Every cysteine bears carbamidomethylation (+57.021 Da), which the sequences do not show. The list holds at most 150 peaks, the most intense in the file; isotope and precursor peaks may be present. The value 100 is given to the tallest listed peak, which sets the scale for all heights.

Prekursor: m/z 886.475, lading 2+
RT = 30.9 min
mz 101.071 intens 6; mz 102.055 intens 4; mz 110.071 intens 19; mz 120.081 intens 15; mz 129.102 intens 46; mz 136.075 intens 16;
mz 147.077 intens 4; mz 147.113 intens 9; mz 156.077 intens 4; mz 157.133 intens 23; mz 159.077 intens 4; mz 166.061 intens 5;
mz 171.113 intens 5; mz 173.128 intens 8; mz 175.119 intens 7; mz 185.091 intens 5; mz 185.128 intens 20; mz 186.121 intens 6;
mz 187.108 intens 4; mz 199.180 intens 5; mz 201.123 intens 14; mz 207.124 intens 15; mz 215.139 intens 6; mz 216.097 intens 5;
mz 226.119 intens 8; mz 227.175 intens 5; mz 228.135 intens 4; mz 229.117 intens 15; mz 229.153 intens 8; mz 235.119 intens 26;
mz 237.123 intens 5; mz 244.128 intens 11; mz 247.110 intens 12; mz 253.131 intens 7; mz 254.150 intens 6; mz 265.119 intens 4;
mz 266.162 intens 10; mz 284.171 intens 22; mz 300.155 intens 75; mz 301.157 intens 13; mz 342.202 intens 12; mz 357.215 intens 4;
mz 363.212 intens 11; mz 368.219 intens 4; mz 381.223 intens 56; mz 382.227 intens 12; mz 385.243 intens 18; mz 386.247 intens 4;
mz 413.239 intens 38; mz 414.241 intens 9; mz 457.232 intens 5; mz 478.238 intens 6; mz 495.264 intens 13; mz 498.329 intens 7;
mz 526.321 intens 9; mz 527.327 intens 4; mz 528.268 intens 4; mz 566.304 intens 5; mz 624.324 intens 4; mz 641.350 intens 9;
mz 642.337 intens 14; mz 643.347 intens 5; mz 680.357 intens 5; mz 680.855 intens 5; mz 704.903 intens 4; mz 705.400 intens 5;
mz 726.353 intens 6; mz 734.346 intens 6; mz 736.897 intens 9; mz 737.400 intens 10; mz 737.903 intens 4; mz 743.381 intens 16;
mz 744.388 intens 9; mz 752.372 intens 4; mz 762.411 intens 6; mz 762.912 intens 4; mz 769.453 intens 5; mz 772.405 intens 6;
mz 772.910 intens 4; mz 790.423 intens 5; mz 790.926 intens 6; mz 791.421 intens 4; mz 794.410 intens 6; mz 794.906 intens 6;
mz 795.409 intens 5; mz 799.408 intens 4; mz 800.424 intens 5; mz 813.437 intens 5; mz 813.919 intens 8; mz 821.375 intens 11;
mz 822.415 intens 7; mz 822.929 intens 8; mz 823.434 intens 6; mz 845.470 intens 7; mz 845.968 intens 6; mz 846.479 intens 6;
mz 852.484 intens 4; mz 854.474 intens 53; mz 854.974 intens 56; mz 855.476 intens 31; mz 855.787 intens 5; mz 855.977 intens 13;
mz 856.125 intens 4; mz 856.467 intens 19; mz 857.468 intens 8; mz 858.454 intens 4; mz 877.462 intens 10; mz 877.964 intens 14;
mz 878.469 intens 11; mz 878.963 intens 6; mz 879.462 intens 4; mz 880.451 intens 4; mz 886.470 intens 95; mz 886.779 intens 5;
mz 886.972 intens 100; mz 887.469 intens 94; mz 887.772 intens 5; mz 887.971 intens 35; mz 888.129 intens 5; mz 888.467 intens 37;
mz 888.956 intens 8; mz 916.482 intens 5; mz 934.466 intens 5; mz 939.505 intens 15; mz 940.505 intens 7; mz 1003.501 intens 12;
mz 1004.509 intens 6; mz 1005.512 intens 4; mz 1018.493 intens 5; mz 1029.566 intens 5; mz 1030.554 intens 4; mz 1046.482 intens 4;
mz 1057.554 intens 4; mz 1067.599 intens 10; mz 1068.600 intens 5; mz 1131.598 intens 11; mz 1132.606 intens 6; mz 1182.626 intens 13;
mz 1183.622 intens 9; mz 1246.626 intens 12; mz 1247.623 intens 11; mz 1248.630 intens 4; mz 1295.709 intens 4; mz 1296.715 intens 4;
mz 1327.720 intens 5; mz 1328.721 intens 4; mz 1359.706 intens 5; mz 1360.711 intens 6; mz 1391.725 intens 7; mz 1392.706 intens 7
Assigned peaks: 147.113 y1, 284.171 y2, 381.223 y3, 495.264 y4, 642.337 y5, 743.381 y6, 856.467 y7, 1003.501 y8, 1131.598 y9, 566.304 y9++, 1246.626 y10, 1359.706 y11, 680.357 y11++, 736.897 y12++, 794.410 y13++, 185.128 b2, 300.155 b3, 413.239 b4, 526.321 b5, 641.350 b6, 769.453 b7, 916.482 b8, 1029.566 b9, 1391.725 b12, 129.102 y1-H2O, 266.162 y2-H2O, 363.212 y3-H2O, 478.238 y4-NH3, 726.353 y6-NH3, 939.505 y8-CH4SO, 1067.599 y9-CH4SO, 1182.626 y10-CH4SO, 1295.709 y11-CH4SO, 704.903 y12-CH4SO++, 762.411 y13-CH4SO++, 852.484 b8-CH4SO, 1327.720 b12-CH4SO, 157.133 a2, 385.243 a4, 498.329 a5, 854.474 prec-CH4SO++, 877.462 prec-H2O++, 877.964 prec-NH3++, 886.470 prec++, 199.180 int. LL-CO, 201.123 int. LD-CO, 207.124 int. PH-CO, 215.139 int. LT, 227.175 int. LL, 229.117 int. LD, 235.119 int. PH, 244.128 int. DK, 342.202 int. LDL, 357.215 int. LDK, 457.232 int. DLLD, 110.071 H immonium, 120.081 F immonium, 301.157 b3 iso1, 382.227 y3 iso1, 386.247 a4 iso1, 414.241 b4 iso1, 527.327 b5 iso1, 680.855 y11++ iso1, 705.400 y12-CH4SO++ iso1, 737.400 y12++ iso1, 737.903 y12++ iso2, 744.388 y6 iso1, 762.912 y13-CH4SO++ iso1, 794.906 y13++ iso1, 795.409 y13++ iso2, 854.974 prec-CH4SO++ iso1, 855.476 prec-CH4SO++ iso2, 855.977 prec-CH4SO++ iso3, 857.468 y7 iso1, 878.469 prec-NH3++ iso1, 878.963 prec-NH3++ iso2, 879.462 prec-NH3++ iso3, 886.972 prec++ iso1, 887.469 prec++ iso2, 887.971 prec++ iso3, 940.505 y8-CH4SO iso1, 1004.509 y8 iso1, 1005.512 y8 iso2, 1068.600 y9-CH4SO iso1, 1132.606 y9 iso1, 1183.622 y10-CH4SO iso1, 1247.623 y10 iso1, 1248.630 y10 iso2, 1296.715 y11-CH4SO iso1, 1328.721 b12-CH4SO iso1, 1360.711 y11 iso1
Peptide matches:
1. ALDLLDKM[+15.9949]LTFNPHK: 99%
PTMs: oxidation on M8; Molecular formula: C80H130N20O23S; Calculated monoisotopic mass: 1770.9338 Da; Explained intensity: 79%; Source protein: Mitogen-activated protein kinase 1 (MAPK1, P28482); Measured neutral mass: 1770.935 Da; Residues whose order the peaks leave open: A1-L2

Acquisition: The specimen is from Homo sapiens. The digesting enzyme was trypsin. Fragmented by HCD.